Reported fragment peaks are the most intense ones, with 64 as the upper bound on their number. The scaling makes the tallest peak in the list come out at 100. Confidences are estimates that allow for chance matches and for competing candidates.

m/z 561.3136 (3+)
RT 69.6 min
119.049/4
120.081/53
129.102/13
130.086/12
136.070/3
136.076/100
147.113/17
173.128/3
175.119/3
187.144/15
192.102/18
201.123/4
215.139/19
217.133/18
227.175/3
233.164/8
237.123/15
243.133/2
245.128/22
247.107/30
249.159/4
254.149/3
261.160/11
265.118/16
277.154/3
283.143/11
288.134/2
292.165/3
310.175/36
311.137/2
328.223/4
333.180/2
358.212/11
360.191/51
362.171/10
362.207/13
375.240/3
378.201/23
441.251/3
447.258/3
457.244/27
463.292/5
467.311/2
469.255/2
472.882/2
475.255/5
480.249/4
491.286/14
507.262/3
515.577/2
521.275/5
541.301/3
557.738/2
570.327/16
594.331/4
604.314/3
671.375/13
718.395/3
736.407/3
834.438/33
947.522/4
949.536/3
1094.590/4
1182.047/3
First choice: YTLLPFLYTLFYK
Match confidence: firm, 99%
Mass error: +1.3 ppm
Intensity explained: 85%
Bond coverage: 11 of 12
Residues whose order the peaks leave open: Y1-T2
Fragment annotation:
Imm-F 120.081
y1-H2O 129.102
y1-NH3 130.086
Imm-Y 136.076
y1 147.113
int(TL-CO) 187.144
int(TL) 215.139
int(PF-CO) 217.133
int(LL) 227.175
int(FL-CO) 233.164
a2 237.123
int(PF) 245.128
b2-H2O 247.107
int(FL) 261.160
b2 265.118
y4-NH3^2 277.154
int(FY-CO) 283.143
y2-H2O 292.165
y2 310.175
int(FY) 311.137
int(TLL) 328.223
int(LPF) 358.212
b3-H2O 360.191
int(TLF) 362.207
b3 378.201
y3 457.244
a4 463.292
b4 491.286
int(PFLY) 521.275
y4 570.327
y5 671.375
y6 834.438
y7 947.522
y8 1094.590

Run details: Protein cleavage by trypsin. Setup: Q Exactive, HCD.